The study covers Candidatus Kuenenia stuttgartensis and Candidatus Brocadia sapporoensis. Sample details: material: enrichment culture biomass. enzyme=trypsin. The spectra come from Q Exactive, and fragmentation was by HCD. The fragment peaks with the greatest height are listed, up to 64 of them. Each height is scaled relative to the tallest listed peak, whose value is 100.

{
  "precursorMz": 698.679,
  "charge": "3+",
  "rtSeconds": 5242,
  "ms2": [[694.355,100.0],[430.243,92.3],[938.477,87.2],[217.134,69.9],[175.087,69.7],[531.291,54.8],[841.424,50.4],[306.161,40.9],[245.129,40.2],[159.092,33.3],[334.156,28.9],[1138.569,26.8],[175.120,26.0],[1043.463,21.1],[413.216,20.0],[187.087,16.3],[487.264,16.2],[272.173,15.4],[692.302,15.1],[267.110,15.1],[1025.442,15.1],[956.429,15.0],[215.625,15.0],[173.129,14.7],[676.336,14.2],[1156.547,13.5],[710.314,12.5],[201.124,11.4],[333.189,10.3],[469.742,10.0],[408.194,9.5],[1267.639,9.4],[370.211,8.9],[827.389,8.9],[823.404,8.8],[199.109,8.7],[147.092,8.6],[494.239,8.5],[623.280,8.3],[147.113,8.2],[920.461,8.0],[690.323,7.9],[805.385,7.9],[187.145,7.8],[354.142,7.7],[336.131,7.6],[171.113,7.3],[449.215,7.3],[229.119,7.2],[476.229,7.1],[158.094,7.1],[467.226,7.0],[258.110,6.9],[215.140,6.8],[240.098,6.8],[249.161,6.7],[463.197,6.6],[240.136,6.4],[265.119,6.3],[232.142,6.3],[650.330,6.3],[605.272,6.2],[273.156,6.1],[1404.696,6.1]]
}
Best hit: FWEQVHESIPFYTPTGR, 0.50 / FWEQVHESLPFYTPTGR, 0.50
I/L variants: identical fragment masses.
Measured neutral mass: 2093.015 Da
Explained peaks under the best match: 694.355: y6 | 430.243: y4 | 938.477: y8 | 217.134: internal-PF-CO | 531.291: y5 | 841.424: y7 | 306.161: a2 | 245.129: internal-PF | 159.092: Imm-W | 334.156: b2 | 175.120: y1 | 1043.463: b8 | 413.216: y4-NH3 | 267.110: internal-HE | 1025.442: b8-H2O | 956.429: b7 | 215.625: y4^2+ | 173.129: internal-SI-CO | 1156.547: b9 | 201.124: internal-SI | 333.189: y3 | 469.742: y8^2+ | 408.194: internal-PFY | 1267.639: y11 | 827.389: b6 | 199.109: internal-TP | 494.239: internal-EQVH | 920.461: y8-H2O | 690.323: b5 | 354.142: internal-HES | 336.131: internal-HES-H2O | 171.113: internal-TP-CO | 158.094: y1-NH3 | 467.226: internal-HESI | 258.110: internal-EQ | 240.098: internal-EQ-H2O | 463.197: b3 | 265.119: internal-YT | 232.142: y2 | 1404.696: y12